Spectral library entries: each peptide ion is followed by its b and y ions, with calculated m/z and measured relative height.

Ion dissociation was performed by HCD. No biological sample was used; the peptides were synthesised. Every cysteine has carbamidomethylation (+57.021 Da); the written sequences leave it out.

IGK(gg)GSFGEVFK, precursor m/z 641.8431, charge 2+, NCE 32
(147.1128, 12) y1
(171.1128, 3) b2
(294.1812, 24) y2
(393.2496, 10) y3
(413.2507, 30) b3
(470.2722, 2) b4
(522.2922, 2) y4
(556.7904, 36) y9++
(579.3137, 10) y5
(585.3011, 26) y10++
(704.3726, 2) b6
(726.3821, 12) y6
(813.4141, 17) y7
(870.4356, 100) y8
(890.4366, 6) b8
(989.5051, 6) b9
(1112.5735, 9) y9
(1136.5735, 3) b10
(1169.5950, 25) y10

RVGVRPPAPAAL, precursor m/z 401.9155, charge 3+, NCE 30
(132.1019, 55) y1
(203.1390, 15) y2
(417.2589, 46) b8++
(465.7852, 7) b9++
(501.3038, 100) b10++
(536.8223, 82) b11++
(568.3678, 1) b5

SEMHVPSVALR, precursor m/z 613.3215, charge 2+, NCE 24
(175.1190, 2) y1
(217.0819, 5) b2
(359.2401, 1) y3
(439.7640, 20) y8++
(485.1813, 29) b4
(505.2842, 24) y9++
(569.8055, 1) y10++
(584.2497, 52) b5
(642.3933, 100) y6
(741.4617, 20) y7
(867.4029, 1) b8
(878.5207, 7) y8
(1009.5612, 1) y9
(1051.5240, 2) b10

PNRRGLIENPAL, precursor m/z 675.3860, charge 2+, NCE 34
(300.1918, 100) y3
(468.7723, 100) b8++
(525.7938, 100) b9++
(574.3202, 50) b10++
(609.8387, 50) b11++